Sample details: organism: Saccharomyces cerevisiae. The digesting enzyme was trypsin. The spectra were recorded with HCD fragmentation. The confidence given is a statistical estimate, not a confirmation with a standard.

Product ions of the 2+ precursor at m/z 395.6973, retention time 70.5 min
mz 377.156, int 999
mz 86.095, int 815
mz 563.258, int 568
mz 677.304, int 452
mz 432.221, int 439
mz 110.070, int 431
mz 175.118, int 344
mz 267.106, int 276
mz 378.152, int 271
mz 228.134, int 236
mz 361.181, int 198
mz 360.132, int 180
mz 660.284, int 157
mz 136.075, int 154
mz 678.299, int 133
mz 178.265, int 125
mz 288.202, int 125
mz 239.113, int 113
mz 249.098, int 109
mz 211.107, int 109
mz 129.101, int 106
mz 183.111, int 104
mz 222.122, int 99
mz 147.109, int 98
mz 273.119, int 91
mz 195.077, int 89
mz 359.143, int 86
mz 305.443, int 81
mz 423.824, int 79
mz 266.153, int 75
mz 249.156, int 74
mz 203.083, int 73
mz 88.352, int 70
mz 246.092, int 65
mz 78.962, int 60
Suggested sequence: INMAADR - 99%
Modified residues: none | Elemental formula: C31H55N11O11S | Calculated monoisotopic mass: 789.3803 Da | Precursor error: -0.3 ppm | Explained intensity: 47% | Bond coverage: 5 of 6 | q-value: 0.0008 | Peptide ends: one end was not made by the enzyme | Residues whose order the peaks leave open: A5-D6
What each peak is: 86.095: imm L/I, 175.118: y1+, 203.083: internal MA, 211.107: b2-NH3+, 228.134: b2+, 246.092: internal NM, 273.119: y2-NH3+, 361.181: y3+, 432.221: y4+, 563.258: y5+, 660.284: y6-NH3+, 677.304: y6+